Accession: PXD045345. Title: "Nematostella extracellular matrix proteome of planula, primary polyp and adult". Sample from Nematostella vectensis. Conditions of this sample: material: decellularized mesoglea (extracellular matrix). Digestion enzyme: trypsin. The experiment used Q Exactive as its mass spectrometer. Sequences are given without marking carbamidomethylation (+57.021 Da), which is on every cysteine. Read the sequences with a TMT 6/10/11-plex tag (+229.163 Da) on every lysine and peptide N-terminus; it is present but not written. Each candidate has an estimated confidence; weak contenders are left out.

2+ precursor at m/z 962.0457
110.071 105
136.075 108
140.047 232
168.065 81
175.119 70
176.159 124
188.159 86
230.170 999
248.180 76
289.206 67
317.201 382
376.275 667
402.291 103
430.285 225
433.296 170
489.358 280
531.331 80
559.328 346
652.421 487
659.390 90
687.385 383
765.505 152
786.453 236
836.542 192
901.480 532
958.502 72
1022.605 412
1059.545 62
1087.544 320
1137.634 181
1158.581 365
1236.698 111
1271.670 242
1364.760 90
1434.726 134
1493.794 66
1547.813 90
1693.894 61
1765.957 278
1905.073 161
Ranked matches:
#1 SLEQVDGEAIYLK	secure, 99%
Modified residues: only the fixed ones
Molecular formula: C81[13C]8H145N17[15N]2O27
Monoisotopic mass: 1922.0766 Da
Matched intensity: 84%
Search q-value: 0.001
Taxon: Nematostella vectensis
Observed mass: 1922.077 Da
Residues whose order the peaks leave open: none
Interpreted peaks:
136.075 → imm(Y)
230.170 → whole tag
289.206 → a1+
317.201 → b1+
376.275 → y1+
402.291 → a2+
430.285 → b2+
489.358 → y2+
531.331 → a3+
559.328 → b3+
652.421 → y3+
659.390 → a4+
687.385 → b4+
765.505 → y4+
786.453 → b5+
836.542 → y5+
901.480 → b6+
958.502 → b7+
1022.605 → y7+
1059.545 → a8+
1087.544 → b8+
1137.634 → y8+
1158.581 → b9+
1236.698 → y9+
1271.670 → b10+
1364.760 → y10+
1434.726 → b11+
1493.794 → y11+
1547.813 → b12+